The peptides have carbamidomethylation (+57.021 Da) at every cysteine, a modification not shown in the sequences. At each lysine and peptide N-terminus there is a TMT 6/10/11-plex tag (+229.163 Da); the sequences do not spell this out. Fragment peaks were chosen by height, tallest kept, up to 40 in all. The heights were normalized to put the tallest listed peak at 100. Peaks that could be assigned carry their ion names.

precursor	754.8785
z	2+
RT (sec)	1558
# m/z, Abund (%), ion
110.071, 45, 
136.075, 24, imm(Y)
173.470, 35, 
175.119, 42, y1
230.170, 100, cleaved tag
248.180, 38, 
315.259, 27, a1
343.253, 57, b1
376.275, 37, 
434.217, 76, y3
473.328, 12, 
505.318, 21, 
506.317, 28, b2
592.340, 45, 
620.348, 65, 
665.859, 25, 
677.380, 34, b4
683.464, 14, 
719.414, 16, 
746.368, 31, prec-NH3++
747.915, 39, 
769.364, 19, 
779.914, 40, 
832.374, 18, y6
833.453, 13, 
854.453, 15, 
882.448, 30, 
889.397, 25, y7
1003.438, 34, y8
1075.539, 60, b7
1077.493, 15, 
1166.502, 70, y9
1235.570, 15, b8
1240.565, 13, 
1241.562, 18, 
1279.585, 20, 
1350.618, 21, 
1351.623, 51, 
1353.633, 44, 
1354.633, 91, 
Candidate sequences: {"LYNGPWDCVR": "99%"}
Modified residues: only the fixed ones
Elemental formula: C65[13C]4H102N17[15N]O18S
Share of listed intensity explained: 45%
Species: Chaetomium thermophilum
Order not shown by the fragments: P5-D7

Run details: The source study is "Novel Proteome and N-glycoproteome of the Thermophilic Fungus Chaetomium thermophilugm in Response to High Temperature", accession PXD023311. The sample was sourced from Thermochaetoides thermophila. The sample: strain: CGMCC 3.17990; material: mycelium; medium: CCM medium; time: 3 days growth; temperature: 30, 50 and 55 °C mixed in one TMT set; fraction: 15. The proteins had been digested by trypsin. Instrument used: Q Exactive Plus. Fragmentation used: HCD.